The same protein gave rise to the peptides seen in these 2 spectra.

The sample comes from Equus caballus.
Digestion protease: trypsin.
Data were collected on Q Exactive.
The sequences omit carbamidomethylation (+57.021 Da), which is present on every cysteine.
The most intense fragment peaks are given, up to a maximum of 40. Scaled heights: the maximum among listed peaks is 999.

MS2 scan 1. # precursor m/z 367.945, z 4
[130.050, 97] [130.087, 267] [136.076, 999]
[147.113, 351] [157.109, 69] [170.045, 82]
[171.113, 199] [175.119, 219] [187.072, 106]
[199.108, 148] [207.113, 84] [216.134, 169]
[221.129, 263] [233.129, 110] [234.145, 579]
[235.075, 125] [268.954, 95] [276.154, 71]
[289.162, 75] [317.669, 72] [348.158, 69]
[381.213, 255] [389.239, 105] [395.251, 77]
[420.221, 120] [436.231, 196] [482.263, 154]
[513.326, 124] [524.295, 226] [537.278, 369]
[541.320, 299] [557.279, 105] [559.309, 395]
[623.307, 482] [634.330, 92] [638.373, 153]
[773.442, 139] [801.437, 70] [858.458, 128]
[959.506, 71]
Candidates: {"RRVEPYGETFSK": "very high"}
Fragment matches:
y1-NH3: 130.09
Y immonium: 136.08
y1: 147.11
b2^2: 157.11
int GE: 187.07
y2-H2O: 216.13
y2: 234.15
y3: 381.21
b3-NH3: 395.25
y4: 482.26
a4: 513.33
b4-NH3: 524.30
b4: 541.32
b5: 638.37
a6: 773.44
b6: 801.44
b7: 858.46

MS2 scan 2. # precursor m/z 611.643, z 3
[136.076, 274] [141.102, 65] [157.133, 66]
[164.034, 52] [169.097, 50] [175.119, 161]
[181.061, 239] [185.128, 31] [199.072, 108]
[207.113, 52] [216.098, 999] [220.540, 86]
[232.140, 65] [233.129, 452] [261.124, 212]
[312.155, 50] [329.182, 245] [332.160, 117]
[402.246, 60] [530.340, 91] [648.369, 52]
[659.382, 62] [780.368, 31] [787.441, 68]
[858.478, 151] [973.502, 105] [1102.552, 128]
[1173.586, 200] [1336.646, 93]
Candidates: {"SQLAPYAEDAQEKLNR": "very high"}
Fragment matches:
Y immonium: 136.08
int AP-CO: 141.10
int LA-CO: 157.13
int AP: 169.10
y1: 175.12
int LA: 185.13
b2-NH3: 199.07
b2: 216.10
int PY-CO: 233.13
int PY: 261.12
b3-NH3: 312.16
b3: 329.18
int APY: 332.16
y3: 402.25
y4: 530.34
y5: 659.38
y6: 787.44
y7: 858.48
y8: 973.50
y9: 1102.55
y10: 1173.59
y11: 1336.65

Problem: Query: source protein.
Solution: Apolipoprotein A-IV (APOA4, F6RZ27).

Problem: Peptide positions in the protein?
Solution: SQLAPYAEDAQEKLNR (224-239), RRVEPYGETFSK (308-319).

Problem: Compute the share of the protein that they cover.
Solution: Of the 384 residues in the protein, the peptides cover 28, or 7%.